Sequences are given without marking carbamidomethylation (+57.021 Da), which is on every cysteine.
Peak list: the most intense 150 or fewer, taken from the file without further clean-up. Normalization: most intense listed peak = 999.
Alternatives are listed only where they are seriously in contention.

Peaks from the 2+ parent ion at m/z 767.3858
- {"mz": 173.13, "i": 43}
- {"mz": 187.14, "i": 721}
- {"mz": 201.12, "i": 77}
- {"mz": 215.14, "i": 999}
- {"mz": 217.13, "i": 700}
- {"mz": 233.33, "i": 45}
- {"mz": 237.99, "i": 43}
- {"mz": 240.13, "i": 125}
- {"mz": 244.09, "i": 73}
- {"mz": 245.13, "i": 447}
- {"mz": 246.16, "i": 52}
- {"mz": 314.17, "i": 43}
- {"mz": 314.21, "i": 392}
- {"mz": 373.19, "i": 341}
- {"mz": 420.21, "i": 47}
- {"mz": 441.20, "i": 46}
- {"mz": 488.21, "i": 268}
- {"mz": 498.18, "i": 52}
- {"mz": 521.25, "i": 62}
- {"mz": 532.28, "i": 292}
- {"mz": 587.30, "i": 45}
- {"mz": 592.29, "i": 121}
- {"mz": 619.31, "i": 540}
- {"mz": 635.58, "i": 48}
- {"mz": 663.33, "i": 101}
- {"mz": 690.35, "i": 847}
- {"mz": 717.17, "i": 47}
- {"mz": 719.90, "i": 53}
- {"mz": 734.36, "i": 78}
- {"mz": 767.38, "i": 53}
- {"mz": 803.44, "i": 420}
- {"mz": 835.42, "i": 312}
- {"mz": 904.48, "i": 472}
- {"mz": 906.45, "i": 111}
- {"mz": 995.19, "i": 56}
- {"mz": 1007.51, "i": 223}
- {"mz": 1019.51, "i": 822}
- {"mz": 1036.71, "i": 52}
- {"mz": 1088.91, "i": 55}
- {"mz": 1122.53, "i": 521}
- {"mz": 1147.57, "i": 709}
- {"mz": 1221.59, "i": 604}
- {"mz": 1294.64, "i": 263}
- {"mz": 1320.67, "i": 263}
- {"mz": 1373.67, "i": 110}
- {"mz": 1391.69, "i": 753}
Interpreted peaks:
- 215.14: int(TL)
- 690.35: y7
- 1019.51: y10
- 1391.69: y13
- 187.14: int(TL-CO)
- 1147.57: y11
- 217.13: int(PF-CO)
- 619.31: y6
- 904.48: y9
- 245.13: int(PF)
- 803.44: y8
- 373.19: int(PFQ)
- 532.28: y5
- 488.21: int(PFQD)
- 1294.64: y12
- 240.13: b3
- 1373.67: y13-H2O
- 244.09: int(QD)
- 246.16: y2
Rank 1: AAPFQDTLASGTQAR - 0.99
Calculated mass: 1532.7583 Da
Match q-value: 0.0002
Protein: Nucleolar GTP-binding protein 2 (ngp-1, Q9XXN4)
Protein's organism: Caenorhabditis elegans
Order not shown by the fragments: G11-Q13, A14-R15

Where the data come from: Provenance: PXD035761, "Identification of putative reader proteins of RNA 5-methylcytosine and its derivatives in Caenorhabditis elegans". The sample derives from Caenorhabditis elegans. Sample details: material: whole worm lysate, RNA bait pulldown; time: gravid adult; medium: NGM plates with E. coli HB101. Enzymatic digestion was performed using trypsin. The mass spectrometer used for acquisition was Q Exactive. The software merged each recognised isotope cluster into one peak at charge 1.